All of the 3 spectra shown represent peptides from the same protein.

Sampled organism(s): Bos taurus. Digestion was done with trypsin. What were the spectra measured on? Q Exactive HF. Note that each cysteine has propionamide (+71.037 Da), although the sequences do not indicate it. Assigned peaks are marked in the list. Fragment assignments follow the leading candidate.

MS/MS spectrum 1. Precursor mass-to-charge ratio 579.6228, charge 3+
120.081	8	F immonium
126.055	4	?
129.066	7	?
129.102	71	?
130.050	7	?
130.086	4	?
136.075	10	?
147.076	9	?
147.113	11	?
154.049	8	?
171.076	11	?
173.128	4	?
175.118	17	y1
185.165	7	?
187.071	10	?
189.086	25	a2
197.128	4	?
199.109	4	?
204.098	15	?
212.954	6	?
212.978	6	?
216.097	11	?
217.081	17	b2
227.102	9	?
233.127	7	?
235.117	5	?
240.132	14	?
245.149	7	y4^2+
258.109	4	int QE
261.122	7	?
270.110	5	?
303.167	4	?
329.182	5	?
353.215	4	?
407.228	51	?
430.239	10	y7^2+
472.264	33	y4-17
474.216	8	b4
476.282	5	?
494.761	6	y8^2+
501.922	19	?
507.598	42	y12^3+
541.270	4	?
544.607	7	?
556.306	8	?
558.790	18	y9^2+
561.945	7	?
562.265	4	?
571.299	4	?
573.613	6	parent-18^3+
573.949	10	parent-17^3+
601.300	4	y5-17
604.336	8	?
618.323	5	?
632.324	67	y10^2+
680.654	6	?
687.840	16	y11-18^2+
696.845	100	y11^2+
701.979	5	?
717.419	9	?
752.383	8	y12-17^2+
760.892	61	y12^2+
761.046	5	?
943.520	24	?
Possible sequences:
1) SEKEFQEQLESARR [0.99]

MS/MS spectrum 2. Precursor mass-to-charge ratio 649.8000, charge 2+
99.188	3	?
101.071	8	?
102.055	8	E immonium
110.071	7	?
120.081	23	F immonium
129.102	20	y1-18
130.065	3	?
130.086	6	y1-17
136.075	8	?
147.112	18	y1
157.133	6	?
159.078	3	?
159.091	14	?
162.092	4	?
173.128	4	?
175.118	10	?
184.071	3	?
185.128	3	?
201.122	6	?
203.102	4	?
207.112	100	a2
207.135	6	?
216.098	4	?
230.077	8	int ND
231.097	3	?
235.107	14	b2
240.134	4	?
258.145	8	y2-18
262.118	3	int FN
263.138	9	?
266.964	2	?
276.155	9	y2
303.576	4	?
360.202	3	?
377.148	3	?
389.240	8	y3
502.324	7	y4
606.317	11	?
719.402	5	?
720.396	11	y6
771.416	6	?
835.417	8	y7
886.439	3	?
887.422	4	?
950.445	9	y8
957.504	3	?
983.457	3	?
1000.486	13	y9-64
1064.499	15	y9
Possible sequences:
1) SFNDDAM(+15.99)LIEK [0.99]

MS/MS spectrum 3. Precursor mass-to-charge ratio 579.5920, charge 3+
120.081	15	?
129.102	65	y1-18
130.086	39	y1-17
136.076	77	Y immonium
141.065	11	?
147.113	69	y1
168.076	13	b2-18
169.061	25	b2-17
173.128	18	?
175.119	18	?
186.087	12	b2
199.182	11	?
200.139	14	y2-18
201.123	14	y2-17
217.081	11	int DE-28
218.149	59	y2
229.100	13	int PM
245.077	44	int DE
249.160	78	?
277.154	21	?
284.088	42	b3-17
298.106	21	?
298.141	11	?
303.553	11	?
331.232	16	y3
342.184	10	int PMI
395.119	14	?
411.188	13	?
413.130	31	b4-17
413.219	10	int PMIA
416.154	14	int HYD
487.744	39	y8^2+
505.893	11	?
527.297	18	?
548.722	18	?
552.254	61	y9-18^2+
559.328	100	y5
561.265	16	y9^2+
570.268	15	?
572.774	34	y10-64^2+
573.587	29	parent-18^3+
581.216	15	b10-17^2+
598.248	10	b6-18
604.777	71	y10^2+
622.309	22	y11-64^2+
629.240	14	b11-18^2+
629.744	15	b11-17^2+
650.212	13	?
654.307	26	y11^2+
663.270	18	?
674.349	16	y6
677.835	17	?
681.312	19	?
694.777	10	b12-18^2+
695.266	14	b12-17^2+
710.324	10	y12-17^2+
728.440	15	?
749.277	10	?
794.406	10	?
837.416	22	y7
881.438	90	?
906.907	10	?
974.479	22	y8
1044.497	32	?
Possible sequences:
1) QGDEVSM(+15.99)HYDPMIAK [0.99]

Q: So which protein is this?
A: Methylcrotonoyl-CoA carboxylase subunit alpha, mitochondrial (MCCC1, E1BGC1).

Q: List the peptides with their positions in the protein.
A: SEKEFQEQLESARR (244-257), SFNDDAMLIEK (262-272), QGDEVSMHYDPMIAK (446-460).

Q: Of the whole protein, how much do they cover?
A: The covered part amounts to 40 of 749 residues (5%).